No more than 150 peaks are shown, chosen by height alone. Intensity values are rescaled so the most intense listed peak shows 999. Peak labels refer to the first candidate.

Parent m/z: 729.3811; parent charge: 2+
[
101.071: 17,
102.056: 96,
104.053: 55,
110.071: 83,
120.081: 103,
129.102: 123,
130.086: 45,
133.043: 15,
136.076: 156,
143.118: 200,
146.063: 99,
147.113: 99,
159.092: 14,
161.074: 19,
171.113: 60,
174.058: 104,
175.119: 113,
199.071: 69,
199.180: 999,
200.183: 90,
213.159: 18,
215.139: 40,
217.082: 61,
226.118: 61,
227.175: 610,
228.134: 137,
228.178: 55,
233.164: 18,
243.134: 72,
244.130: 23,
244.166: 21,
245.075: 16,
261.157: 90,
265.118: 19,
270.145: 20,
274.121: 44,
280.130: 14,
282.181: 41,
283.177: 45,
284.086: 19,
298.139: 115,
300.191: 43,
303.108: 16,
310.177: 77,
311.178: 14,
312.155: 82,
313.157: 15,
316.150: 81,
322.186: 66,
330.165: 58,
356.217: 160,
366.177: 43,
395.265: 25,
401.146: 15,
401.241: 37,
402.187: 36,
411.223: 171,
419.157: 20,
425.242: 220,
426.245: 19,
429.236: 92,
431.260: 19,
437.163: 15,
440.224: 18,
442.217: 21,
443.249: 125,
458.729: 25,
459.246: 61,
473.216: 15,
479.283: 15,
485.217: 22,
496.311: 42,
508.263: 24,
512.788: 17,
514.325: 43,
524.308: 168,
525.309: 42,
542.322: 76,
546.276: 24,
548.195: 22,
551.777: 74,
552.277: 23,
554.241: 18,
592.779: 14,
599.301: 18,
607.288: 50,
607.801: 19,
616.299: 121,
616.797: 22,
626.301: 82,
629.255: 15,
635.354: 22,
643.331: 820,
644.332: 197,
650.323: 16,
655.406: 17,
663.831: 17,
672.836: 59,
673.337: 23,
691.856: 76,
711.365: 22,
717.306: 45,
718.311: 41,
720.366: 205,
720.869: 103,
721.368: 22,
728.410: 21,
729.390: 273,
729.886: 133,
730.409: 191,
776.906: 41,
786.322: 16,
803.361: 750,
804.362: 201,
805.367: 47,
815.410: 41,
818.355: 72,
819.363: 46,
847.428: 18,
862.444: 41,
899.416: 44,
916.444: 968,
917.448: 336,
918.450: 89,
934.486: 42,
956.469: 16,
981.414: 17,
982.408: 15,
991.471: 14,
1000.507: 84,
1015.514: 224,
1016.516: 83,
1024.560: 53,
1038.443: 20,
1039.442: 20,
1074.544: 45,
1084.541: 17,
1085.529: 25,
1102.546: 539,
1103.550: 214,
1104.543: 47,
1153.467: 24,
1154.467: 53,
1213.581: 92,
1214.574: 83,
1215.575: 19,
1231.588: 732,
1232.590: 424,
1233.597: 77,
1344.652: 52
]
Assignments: 175.119 is y1 +R, 322.186 is y2 +F, 459.246 is y3 +H, 546.276 is y4 +S, 643.331 is y5 +P, 803.361 is y6 +C(cam), 402.187 is y6++, 916.444 is y7 +L, 458.729 is y7++, 1015.514 is y8 +V, 508.263 is y8++, 1102.546 is y9 +S, 551.777 is y9++, 1231.588 is y10 +E, 616.299 is y10++, 672.836 is y11++ +I, 227.175 is b2 +II, 356.217 is b3 +E, 443.249 is b4 +S, 542.322 is b5 +V, 655.406 is b6 +L, 442.217 is y3-NH3, 626.301 is y5-NH3, 899.416 is y7-NH3, 1084.541 is y9-H2O, 1085.529 is y9-NH3, 1213.581 is y10-H2O, 607.288 is y10-H2O++, 663.831 is y11-H2O++, 425.242 is b4-H2O, 524.308 is b5-H2O, 199.180 is a2, 514.325 is a5, 199.071 is int(ES-H2O), 213.159 is int(VL), 215.139 is int(IE-CO), 217.082 is int(ES), 243.134 is int(IE), 274.121 is int(LC(cam)), 282.181 is int(SVL-H2O), 298.139 is int(ESV-H2O), 300.191 is int(SVL), 312.155 is int(IES-H2O), 316.150 is int(ESV), 330.165 is int(IES), 429.236 is int(IESV), 102.056 is E immonium, 110.071 is H immonium, 120.081 is F immonium, 133.043 is C(cam) immonium, 200.183 is a2 iso1, 228.178 is b2 iso1, 313.157 is int(IES-H2O) iso1, 426.245 is b4-H2O iso1, 525.309 is b5-H2O iso1, 552.277 is y9++ iso1, 616.797 is y10++ iso1, 644.332 is y5 iso1, 673.337 is y11++ iso1, 804.362 is y6 iso1, 805.367 is y6 iso2, 917.448 is y7 iso1, 918.450 is y7 iso2, 1016.516 is y8 iso1, 1103.550 is y9 iso1, 1104.543 is y9 iso2, 1214.574 is y10-H2O iso1, 1215.575 is y10-H2O iso2, 1232.590 is y10 iso1, 1233.597 is y10 iso2
Matches:
1) IIESVLC(cam)PSHFR (0.99)
Monoisotopic mass: 1456.7497 Da | Precursor error: -1.4 ppm | Matched intensity: 72% | Bonds covered: 11 of 11 | Protein match: Actin-related protein 10 (ACTR10, Q9NZ32) | Position in protein: 91-102 | Taxon: Homo sapiens | Observed mass: 1456.748 Da

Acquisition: This sample is of Homo sapiens origin. The sample: run type: fraction series; strain: Hep3B; material: cells; health: hepatocellular carcinoma; method: Q Exactive, data-dependent LC-MS/MS; fraction: fraction 17. Spectra were acquired by HCD fragmentation.